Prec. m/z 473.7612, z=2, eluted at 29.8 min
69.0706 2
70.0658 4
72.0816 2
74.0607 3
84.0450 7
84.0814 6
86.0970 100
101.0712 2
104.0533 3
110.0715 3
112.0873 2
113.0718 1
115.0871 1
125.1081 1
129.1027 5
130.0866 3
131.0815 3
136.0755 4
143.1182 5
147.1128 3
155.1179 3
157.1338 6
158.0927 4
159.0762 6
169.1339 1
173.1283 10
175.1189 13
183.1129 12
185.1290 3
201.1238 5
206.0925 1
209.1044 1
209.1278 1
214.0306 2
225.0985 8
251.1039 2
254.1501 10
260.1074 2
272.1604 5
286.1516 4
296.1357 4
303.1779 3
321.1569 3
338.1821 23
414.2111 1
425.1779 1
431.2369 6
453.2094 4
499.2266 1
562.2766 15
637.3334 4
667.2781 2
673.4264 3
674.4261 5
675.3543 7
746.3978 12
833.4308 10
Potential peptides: {"LSALMQQR": 0.99}
Molecular formula: C39H71N13O12S
Cleavages seen: 7 of 7
Precursor neutral mass: 945.508 Da
Peak assignments:
84.0450 imm(Q-NH3)
86.0970 imm(L/I)
101.0712 imm(Q)
104.0533 imm(M)
112.0873 imm(R-NH3)
131.0815 int(SA-CO)
157.1338 int(AL-CO)
158.0927 y1-NH3
159.0762 int(SA)
173.1283 a2
175.1189 y1
183.1129 b2-H2O
185.1290 int(AL)
201.1238 b2
254.1501 b3-H2O
260.1074 int(MQ)
272.1604 b3
286.1516 y2-NH3
303.1779 y2
338.1821 y5++
414.2111 y3-NH3
431.2369 y3
562.2766 y4
675.3543 y5
746.3978 y6
833.4308 y7

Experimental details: The sample material stems from Hyphomicrobium sp. MC8b. Recorded for this sample: strain: MC8b; material: cells; medium: mineral minimal medium; time: exponential phase; genome: PRJEB40967. Protease used: trypsin. Source instrument: Q Exactive HF.